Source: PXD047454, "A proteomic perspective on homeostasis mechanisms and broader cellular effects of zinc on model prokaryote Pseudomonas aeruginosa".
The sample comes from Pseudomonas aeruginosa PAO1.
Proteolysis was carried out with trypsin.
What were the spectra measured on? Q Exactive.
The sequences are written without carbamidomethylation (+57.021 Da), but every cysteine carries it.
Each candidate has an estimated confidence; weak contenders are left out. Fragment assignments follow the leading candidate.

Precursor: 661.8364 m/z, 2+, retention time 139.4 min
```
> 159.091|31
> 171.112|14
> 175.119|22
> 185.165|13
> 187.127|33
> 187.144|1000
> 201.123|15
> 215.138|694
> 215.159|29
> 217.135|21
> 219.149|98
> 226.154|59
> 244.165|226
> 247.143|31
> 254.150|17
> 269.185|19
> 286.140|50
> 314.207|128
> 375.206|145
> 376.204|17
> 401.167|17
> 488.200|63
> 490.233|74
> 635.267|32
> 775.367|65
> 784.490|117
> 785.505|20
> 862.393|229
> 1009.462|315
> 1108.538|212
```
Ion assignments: 244.165 = y2 | 375.206 = y3 | 490.233 = y4 | 775.367 = y7 | 862.393 = y8 | 1009.462 = y9 | 1108.538 = y10 | 215.138 = b2 | 314.207 = b3 | 226.154 = y2-H2O | 187.144 = a2 | 171.112 = int GL | 219.149 = int VF-CO | 247.143 = int VF | 286.140 = int DGL | 401.167 = int DGLD
Putative peptide: TLVFSDGLDMPK
Estimated probability: 99%
Other contenders: none
Formula: C59H95N13O19S
Monoisotopic mass: 1321.6588 Da
Precursor mass error: -0.4 ppm
Cleavages seen: 7 of 11
Protein match: Nicotinate phosphoribosyltransferase 1 (pncB1, Q9HUP4)
Protein positions: 313-324
Protein's organism: Pseudomonas aeruginosa
Neutral mass: 1321.658 Da
Residues whose order the peaks leave open: T1-L2, D6-L8, P11-K12